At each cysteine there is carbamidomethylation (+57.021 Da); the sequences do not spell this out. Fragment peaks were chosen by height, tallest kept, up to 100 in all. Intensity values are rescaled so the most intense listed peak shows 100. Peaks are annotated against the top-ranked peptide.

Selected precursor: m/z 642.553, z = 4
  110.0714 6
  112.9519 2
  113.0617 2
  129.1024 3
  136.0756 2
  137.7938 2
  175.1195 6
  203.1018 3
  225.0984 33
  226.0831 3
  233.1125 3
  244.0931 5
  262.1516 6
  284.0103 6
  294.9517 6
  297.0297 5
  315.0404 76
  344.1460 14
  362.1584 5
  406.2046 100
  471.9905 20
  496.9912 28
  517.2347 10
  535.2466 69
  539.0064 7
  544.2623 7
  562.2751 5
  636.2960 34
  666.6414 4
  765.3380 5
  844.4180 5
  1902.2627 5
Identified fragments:
110.0714,Imm-H
175.1195,y1
225.0984,b2
226.0831,int. NE-H2O
244.0931,int. NE
262.1516,y2
344.1460,b3-H2O
362.1584,b3
406.2046,y4
517.2347,y5-H2O
535.2466,y5
544.2623,b5-H2O
562.2751,b5
636.2960,y6
765.3380,y7
844.4180,b15²⁺
Suggested sequence: SHHSISSQTFEHPLVNETEGSSR via the M+1 peak [0.85] / something else [0.15]
Mods: none
Chemical formula: C107H164N34O40
Measured neutral mass: 2566.183 Da (M+1 peak)
Order not fixed by the main ion series: S1-H2, S4-I5, S6-V15, G20-S21

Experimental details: The sample analysed here came from Homo sapiens. Proteins were digested with trypsin. Note that fragmentation was by HCD.